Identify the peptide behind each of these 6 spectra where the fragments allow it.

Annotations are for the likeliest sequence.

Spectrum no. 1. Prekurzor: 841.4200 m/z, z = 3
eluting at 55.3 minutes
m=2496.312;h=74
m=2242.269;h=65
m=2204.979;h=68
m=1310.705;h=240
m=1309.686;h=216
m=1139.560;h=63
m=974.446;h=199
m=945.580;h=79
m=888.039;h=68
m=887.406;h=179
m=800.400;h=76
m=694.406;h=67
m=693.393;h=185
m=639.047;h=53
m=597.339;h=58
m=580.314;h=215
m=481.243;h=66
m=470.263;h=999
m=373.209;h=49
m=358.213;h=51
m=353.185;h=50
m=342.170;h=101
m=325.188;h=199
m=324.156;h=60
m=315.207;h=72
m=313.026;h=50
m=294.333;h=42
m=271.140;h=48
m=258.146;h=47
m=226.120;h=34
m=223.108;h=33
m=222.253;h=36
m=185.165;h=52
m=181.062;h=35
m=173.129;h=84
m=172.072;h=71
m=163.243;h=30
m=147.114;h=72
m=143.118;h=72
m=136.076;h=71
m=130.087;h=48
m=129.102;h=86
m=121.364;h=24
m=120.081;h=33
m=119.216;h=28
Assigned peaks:
147.114  y1
373.209  y3
470.263  y4
887.406  y8
974.446  y9
172.072  b2
271.140  b3
597.339  b6
129.102  y1-H2O
130.087  y1-NH3
258.146  y2-H2O
481.243  b5-NH3
580.314  b6-NH3
693.393  b7-NH3
324.156  int. PPE
358.213  int. IPF
120.081  Imm-F
136.076  Imm-Y
Candidate: GNVQVVIPFLTESYSSSQDPPEK via the M+1 peak 80%; alternatively GNVQ[Deamidated]VVIPFLTESYSSSQDPPEK 10%
A deamidated peptide is hard to tell from a heavier isotope of the unmodified one.
Source protein: Ubiquitin-like modifier-activating enzyme 1 (UBA1, P22314); Position in protein: 605-627

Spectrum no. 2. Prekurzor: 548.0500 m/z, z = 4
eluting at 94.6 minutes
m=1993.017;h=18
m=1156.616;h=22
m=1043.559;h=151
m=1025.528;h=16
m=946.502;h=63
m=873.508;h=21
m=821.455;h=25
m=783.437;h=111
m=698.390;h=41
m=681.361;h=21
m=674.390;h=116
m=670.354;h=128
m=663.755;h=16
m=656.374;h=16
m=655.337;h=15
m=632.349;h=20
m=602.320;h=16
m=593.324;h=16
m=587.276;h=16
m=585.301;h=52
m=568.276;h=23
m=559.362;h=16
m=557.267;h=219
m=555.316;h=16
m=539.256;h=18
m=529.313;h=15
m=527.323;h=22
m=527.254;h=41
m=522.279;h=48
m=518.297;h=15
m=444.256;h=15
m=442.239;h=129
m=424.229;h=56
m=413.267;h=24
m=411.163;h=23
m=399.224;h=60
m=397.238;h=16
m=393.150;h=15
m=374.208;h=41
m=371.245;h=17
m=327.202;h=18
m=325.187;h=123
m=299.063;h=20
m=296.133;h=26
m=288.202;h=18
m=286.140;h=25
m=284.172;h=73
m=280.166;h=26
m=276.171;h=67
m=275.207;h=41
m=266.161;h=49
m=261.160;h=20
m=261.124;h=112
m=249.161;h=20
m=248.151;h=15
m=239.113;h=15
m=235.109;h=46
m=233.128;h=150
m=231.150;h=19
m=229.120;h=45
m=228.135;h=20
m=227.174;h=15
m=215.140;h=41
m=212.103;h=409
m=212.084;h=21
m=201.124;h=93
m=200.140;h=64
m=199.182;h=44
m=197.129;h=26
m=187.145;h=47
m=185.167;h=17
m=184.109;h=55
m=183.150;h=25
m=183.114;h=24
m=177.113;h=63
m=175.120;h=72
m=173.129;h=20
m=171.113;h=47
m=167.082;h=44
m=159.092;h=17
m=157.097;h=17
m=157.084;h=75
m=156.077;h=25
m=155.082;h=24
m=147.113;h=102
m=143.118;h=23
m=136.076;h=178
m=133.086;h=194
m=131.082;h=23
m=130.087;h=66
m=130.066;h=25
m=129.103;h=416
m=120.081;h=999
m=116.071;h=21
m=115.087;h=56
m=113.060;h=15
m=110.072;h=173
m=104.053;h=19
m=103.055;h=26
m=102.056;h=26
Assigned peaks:
147.113  y1
284.172  y2
442.239  y4
557.267  y5
670.354  y6
783.437  y7
946.502  y8
1043.559  y9
522.279  y9++
424.229  y11+++
276.171  b2
559.362  b5
674.390  b6
821.455  b7
681.361  b18+++
129.103  y1-H2O
130.087  y1-NH3
266.161  y2-H2O
184.109  y3-H2O++
539.256  y5-H2O
1025.528  y9-H2O
371.245  b3-H2O
656.374  b6-H2O
143.118  int. LG-CO
171.113  int. LG
199.182  int. LI-CO
200.140  int. NL-CO
201.124  int. LD-CO
212.103  int. PN
227.174  int. LI
228.135  int. NL
229.120  int. LD
233.128  int. PY-CO
239.113  int. TH
261.124  int. PY
286.140  int. GLD
296.133  int. GTH
325.187  int. PNL
374.208  int. LPY
399.224  int. LGLD
411.163  int. DGTH
585.301  int. PNLPY
602.320  int. PYLID
698.390  int. PNLPYL
110.072  Imm-H
120.081  Imm-F
136.076  Imm-Y
Candidate: FKLGLDFPNLPYLIDGTHK via the M+1 peak 85%; alternatively anything else 15%
Source protein: Glutathione S-transferase Mu 2 (GSTM2, P28161); Position in protein: 51-69

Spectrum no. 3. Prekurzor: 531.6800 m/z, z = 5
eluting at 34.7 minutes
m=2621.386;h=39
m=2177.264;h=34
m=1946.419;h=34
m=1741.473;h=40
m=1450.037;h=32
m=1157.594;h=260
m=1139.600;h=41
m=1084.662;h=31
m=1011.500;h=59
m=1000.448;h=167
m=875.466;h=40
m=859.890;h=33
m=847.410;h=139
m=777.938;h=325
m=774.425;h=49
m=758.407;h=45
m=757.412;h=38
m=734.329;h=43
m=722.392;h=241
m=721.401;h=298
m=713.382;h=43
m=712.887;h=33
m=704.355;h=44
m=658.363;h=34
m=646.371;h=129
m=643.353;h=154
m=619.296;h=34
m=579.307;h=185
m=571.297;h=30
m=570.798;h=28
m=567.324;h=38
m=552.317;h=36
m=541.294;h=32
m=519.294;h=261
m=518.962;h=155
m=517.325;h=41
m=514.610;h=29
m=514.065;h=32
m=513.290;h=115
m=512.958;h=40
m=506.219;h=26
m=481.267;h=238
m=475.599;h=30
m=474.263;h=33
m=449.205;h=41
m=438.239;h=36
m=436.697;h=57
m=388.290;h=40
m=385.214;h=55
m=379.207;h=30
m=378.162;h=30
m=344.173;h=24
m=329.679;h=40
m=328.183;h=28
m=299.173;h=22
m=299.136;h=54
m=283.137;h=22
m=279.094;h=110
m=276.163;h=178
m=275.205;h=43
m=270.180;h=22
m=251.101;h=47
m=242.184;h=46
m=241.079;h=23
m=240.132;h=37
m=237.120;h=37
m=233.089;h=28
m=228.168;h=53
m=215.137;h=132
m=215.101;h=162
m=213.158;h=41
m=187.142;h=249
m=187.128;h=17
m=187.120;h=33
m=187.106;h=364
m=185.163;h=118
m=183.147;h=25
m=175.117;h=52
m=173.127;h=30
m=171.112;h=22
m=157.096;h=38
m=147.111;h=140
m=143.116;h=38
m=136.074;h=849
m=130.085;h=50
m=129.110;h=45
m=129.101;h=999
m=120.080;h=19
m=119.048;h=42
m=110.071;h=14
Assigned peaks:
147.111  y1
275.205  y2
388.290  y3
517.325  y4
646.371  y5
774.425  y6
438.239  y7++
1157.594  y10
579.307  y10++
643.353  y11++
721.401  y13++
481.267  y13+++
777.938  y14++
518.962  y14+++
228.168  b2
1000.448  b8
129.101  y1-H2O
130.085  y1-NH3
379.207  y6-NH3++
1139.600  y10-H2O
570.798  y10-NH3++
712.887  y13-NH3++
541.294  b5-H2O
704.355  b6-H2O
143.116  int. LG-CO
157.096  int. GV
171.112  int. LG
185.163  int. VL-CO
187.106  int. DV-CO
213.158  int. VL
215.101  int. DV
242.184  int. LK
251.101  int. YD-CO
270.180  int. VLG
279.094  int. YD
283.137  int. PNA
328.183  int. DVL
378.162  int. YDV
136.074  Imm-Y
519.294  y14+++ 13C
571.297  y10-NH3++ 13C
Candidate: VKETTYYDVLGVKPNATQEELKK via the M+1 peak 90%
Source protein: DnaJ homolog subfamily A member 1 (DNAJA1, P31689); Position in protein: 2-24

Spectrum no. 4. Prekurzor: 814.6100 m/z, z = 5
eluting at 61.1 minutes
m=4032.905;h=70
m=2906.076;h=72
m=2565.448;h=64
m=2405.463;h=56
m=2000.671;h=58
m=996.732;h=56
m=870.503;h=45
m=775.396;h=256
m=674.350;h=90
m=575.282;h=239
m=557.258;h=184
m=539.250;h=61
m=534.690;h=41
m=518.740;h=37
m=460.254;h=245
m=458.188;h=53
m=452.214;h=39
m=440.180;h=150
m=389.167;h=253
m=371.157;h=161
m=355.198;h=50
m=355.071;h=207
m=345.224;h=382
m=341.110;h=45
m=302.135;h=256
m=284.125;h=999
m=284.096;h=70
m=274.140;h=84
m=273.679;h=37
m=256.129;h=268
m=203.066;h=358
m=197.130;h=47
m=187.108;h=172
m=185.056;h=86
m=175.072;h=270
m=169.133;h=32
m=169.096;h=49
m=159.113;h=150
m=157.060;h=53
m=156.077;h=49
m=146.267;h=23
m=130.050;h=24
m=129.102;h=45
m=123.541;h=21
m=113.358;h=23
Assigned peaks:
345.224  y3
460.254  y4
575.282  y5
674.350  y6
775.396  y7
203.066  b2
302.135  b3
389.167  b4
185.056  b2-H2O
284.125  b3-H2O
371.157  b4-H2O
458.188  b5-H2O
557.258  b6-H2O
175.072  a2
274.140  a3
159.113  int. SV-CO
169.096  int. SV-H2O
187.108  int. SV
Candidate: DSVSSVSDISQ[Deamidated]YRVEHLTTFVLDRKDAMITVDDGIR 45%; alternatively DSVSSVSDISQYRVEHLTTFVLDRKDAMITVDDGIR via the M+1 peak 15%; alternatively anything else 40%
A deamidated peptide is hard to tell from a heavier isotope of the unmodified one.

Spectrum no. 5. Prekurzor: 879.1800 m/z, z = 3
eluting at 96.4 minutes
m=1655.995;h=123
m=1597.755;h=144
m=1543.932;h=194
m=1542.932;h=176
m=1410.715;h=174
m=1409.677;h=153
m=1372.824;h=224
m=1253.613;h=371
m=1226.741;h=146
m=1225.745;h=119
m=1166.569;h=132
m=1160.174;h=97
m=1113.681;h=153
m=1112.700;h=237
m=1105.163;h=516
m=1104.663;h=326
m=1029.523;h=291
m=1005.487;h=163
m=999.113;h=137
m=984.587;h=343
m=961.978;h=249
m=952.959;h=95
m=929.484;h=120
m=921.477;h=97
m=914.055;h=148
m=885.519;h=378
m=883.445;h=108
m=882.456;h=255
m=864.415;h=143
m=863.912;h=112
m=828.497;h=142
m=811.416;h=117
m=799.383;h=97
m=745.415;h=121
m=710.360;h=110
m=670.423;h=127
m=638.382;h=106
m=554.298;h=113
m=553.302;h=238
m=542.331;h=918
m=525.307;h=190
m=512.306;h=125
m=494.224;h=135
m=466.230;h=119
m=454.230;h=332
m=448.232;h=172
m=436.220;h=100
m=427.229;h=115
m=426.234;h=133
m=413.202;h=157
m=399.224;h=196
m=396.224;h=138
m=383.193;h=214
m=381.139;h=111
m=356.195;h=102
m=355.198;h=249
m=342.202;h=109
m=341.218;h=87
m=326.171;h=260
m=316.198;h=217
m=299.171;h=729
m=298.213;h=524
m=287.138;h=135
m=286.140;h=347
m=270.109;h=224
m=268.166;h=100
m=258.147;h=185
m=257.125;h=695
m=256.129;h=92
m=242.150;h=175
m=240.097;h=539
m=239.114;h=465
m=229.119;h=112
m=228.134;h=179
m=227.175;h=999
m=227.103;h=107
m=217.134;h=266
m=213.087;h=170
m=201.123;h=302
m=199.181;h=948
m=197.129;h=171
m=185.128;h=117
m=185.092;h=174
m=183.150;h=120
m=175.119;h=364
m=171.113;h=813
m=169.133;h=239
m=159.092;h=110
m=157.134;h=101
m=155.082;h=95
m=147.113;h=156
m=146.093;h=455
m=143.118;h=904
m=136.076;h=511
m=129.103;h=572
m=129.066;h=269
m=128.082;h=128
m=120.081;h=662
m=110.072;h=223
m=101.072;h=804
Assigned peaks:
147.113  y1
542.331  y5
670.423  y6
828.497  y8
885.519  y9
984.587  y10
1112.700  y11
1225.745  y12
1372.824  y13
1542.932  y15
1655.995  y16
1104.663  y22++
171.113  b2
299.171  b3
427.229  b4
129.103  y1-H2O
258.147  y2-NH3
525.307  y5-NH3
1160.174  y23-NH3++
143.118  a2
242.150  int. GLA
268.166  int. PGL
270.109  int. PDG
286.140  int. DGL
341.218  int. GLAV
356.195  int. VQQ
383.193  int. PDGL
396.224  int. PGLQ
454.230  int. PDGLA
553.302  int. PDGLAV
101.072  Imm-Q
120.081  Imm-F
1105.163  y22++ 13C
1226.741  y12 13C
1543.932  y15 13C
Candidate: AVQQPDGLAVLGIFLKVGSAKPGLQK via the M+1 peak 85%; alternatively AVQQ[Deamidated]PDGLAVLGIFLKVGSAKPGLQK 5%
A deamidated peptide is hard to tell from a heavier isotope of the unmodified one.
Source protein: Carbonic anhydrase 2 (CA2, P00918); Position in protein: 133-158

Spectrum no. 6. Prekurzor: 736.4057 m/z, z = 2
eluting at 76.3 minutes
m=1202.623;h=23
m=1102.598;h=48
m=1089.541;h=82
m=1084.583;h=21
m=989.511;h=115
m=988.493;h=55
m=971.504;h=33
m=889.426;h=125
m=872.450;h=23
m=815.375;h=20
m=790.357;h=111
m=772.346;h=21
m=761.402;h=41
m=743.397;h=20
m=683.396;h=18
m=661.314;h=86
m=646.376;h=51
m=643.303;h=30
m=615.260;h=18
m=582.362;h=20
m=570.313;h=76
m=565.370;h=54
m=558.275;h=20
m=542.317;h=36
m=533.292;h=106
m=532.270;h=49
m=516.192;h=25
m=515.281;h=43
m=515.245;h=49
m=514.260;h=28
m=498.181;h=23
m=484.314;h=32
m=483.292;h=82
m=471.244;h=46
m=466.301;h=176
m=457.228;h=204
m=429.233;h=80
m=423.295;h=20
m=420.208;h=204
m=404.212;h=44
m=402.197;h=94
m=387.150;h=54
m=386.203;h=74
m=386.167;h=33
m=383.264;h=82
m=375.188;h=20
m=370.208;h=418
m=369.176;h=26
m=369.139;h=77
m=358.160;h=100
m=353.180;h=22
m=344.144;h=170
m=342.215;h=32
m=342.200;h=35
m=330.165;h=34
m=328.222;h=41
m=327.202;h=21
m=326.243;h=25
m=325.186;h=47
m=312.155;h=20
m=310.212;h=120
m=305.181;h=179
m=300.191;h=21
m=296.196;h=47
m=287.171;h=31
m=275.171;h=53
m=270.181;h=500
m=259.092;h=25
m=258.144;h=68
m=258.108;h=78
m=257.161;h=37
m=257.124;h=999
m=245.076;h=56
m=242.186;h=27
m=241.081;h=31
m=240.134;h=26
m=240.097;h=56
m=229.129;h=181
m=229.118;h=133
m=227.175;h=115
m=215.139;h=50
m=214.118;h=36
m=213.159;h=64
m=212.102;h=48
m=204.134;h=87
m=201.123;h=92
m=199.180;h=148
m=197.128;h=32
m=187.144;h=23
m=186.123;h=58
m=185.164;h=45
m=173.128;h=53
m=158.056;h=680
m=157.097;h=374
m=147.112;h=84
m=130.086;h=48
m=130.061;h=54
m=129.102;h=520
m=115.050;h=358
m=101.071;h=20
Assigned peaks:
147.112  y1
275.171  y2
404.212  y3
532.270  y4
661.314  y5
790.357  y6
889.426  y7
988.493  y8
1089.541  y9
1202.623  y10
157.097  b1
270.181  b2
383.264  b3
484.314  b4
130.086  y1-NH3
257.161  y2-H2O
258.144  y2-NH3
386.203  y3-H2O
514.260  y4-H2O
515.245  y4-NH3
643.303  y5-H2O
772.346  y6-H2O
466.301  b4-H2O
565.370  b5-H2O
129.102  a1
242.186  a2
300.191  int. TVV
310.212  int. IIT-H2O
328.222  int. IIT
358.160  int. VEE
369.139  int. EEQ-H2O
386.167  int. QEQ
387.150  int. EEQ
429.233  int. TVVE
457.228  int. VVEE
516.192  int. EEQE
101.071  Imm-Q
Candidate: [Carbamyl]-IIITVVEEQEQK 99%
Source protein: Plectin (PLEC, Q15149); Position in protein: 3095-3106

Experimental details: The sample originates from Homo sapiens. Proteins were subjected to digestion with trypsin. MS2 fragmentation method: HCD.